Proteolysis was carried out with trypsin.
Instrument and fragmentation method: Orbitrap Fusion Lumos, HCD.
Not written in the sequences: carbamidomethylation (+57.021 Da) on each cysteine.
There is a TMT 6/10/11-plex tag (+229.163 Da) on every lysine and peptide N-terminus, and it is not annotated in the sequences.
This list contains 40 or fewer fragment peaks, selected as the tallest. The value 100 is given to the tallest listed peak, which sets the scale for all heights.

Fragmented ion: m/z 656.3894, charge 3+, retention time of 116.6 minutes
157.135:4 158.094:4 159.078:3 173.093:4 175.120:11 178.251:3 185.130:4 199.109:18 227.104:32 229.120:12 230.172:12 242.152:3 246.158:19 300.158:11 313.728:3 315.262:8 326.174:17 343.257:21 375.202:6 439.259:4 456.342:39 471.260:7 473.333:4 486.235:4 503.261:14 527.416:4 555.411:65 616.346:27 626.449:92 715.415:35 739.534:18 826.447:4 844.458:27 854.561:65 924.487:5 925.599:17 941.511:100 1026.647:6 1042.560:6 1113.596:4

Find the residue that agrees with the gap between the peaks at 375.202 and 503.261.
The two peaks differ by 128.059; this matches glutamine (Q), residue mass 128.059.

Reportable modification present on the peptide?
No, there is none to report.

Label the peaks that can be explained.
157.135 = AL-CO internal, 158.094 = y1-NH3, 173.093 = AT internal, 175.120 = y1, 185.130 = AL internal, 199.109 = TP internal, 227.104 = PE internal, 229.120 = LD internal, 230.172 = cleaved tag, 242.152 = LQ internal, 246.158 = y2, 300.158 = ALD internal, 315.262 = a1, 326.174 = PEV internal, 343.257 = b1, 375.202 = y3, 439.259 = PEVL internal, 456.342 = b2, 471.260 = y8^2, 486.235 = y4-NH3, 503.261 = y4, 527.416 = a3, 555.411 = b3, 616.346 = y5, 626.449 = b4, 715.415 = y6, 739.534 = b5, 826.447 = y7-H2O, 844.458 = y7, 854.561 = b6, 924.487 = y8-NH3, 925.599 = b7, 941.511 = y8, 1026.647 = b8, 1042.560 = y9, 1113.596 = y10

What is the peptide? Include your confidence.
  ILVALDATPEVLQEAR (secure, 99%)

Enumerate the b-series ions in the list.
b1, b2, b3, b4, b5, b6, b7 and b8.

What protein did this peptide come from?
GTP cyclohydrolase 1 type 2 homolog (Dhaf_4214, B8FTX9), residues 41 to 56.

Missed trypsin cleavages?
No missed sites.